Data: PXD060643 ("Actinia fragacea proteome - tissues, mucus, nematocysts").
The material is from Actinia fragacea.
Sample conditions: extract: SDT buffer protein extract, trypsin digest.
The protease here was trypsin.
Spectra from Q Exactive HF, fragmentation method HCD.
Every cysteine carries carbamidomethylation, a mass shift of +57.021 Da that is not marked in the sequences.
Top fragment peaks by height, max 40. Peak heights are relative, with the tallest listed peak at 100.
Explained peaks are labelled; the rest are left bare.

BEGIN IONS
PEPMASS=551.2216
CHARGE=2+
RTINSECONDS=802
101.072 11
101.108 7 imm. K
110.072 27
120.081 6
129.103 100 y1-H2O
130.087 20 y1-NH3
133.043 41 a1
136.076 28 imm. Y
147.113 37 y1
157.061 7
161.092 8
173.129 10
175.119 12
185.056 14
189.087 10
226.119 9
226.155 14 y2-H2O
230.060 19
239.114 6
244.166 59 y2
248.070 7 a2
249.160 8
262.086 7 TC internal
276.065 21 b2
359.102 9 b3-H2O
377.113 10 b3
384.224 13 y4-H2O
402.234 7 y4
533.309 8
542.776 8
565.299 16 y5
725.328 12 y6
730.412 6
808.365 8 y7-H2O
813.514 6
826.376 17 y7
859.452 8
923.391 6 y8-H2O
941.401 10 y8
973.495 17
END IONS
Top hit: CDTCYGTPK
How sure: 99%
Could also be: none
Cleavages seen: 7 of 8 | Neutral mass: 1100.429 Da | Residues whose order the peaks leave open: G6-T7